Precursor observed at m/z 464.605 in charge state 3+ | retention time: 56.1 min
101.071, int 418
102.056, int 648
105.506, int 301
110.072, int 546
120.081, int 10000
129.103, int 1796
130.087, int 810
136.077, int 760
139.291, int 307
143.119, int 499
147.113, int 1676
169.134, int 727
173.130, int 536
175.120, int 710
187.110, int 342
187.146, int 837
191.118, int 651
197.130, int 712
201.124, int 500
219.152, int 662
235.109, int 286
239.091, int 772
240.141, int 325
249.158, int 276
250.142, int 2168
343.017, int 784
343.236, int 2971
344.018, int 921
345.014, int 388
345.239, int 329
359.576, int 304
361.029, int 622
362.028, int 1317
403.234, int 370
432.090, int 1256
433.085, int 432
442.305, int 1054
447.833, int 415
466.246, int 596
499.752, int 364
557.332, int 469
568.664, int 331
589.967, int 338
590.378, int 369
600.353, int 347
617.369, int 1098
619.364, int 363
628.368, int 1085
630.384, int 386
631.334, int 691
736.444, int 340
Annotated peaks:
ion	m/z
y1 +K	147.113
y3 +PV	343.236
y4 +V	442.305
y5 +D	557.332
y6 +A	628.368
b5	617.369
y1-H2O	129.103
y1-NH3	130.087
VP-CO internal	169.134
VP internal	197.130
imm E	102.056
imm F	120.081
Sequences that fit:
* KFVELFADVPVK (prob. 0.99)
Mods: none; Intensity explained: 51%; Backbone bonds with an ion: 6 of 11; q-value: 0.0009; Protein: Large ribosomal subunit protein bL28m (MRPL24, P36525); Residues: 229-240; Taxon: Saccharomyces cerevisiae; Order not fixed by the main ion series: K1-L5, P10-V11

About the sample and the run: The specimen is from Saccharomyces cerevisiae. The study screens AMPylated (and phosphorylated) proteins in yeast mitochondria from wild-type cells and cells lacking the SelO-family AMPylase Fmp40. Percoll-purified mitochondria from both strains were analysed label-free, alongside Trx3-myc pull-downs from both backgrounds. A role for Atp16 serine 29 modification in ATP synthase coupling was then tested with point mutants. Recorded for this sample: material: mitochondria; genotype: fmp40 deletion; method: Orbitrap Exploris 480, DDA positive mode. Digestion enzyme: trypsin. The experiment used HCD for fragmentation.